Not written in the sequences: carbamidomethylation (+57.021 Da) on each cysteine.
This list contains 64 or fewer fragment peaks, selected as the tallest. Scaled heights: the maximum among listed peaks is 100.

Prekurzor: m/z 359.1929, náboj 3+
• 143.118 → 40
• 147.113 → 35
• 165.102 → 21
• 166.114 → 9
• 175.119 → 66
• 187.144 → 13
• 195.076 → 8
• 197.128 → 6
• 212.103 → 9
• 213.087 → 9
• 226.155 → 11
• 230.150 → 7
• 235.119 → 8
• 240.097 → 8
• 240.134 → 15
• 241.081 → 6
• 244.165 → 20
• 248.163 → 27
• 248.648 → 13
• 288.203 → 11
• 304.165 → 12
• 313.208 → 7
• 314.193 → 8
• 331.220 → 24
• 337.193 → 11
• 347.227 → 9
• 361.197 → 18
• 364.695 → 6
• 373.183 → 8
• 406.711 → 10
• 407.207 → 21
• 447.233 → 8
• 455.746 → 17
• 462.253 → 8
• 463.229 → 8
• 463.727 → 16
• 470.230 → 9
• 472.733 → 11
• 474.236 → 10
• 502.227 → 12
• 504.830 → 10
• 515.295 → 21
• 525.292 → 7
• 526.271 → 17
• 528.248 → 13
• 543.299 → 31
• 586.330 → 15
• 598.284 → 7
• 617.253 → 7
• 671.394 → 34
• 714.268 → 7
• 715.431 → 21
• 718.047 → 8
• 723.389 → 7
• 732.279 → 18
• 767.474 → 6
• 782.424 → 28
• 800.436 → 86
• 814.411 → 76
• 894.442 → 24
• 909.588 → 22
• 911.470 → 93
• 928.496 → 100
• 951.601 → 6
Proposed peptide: FQEKPDRR, probability 99%
Modified residues: none
Theoretical neutral mass: 1074.5570 Da
Precursor mass error: -0.2 ppm
Bond coverage: 6 of 7
Protein: Secernin-1 (SCRN1, Q12765)
Observed mass: 1074.557 Da
Labelled peaks: 928.496 (y7); 911.470 (y7-NH3); 800.436 (y6); 175.119 (y1); 671.394 (y5); 543.299 (y4); 782.424 (y6-H2O); 331.220 (y2); 455.746 (y7-H2O^2); 526.271 (y4-NH3); 226.155 (int. KP); 166.114 (y2^2); 213.087 (int. PD); 314.193 (y2-NH3); 373.183 (b6^2); 525.292 (y4-H2O); 313.208 (y2-H2O)

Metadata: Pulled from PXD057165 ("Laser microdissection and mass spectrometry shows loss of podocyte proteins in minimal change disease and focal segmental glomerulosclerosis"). This one is from Homo sapiens. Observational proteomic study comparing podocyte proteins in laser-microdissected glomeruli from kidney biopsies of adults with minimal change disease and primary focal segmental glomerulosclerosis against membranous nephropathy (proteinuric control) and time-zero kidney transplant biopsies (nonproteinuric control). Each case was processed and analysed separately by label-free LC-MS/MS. Sample details: material: kidney glomeruli (laser-microdissected, FFPE biopsy); clinical group: membranous nephropathy. Cleaved with trypsin. Instrument: Q Exactive.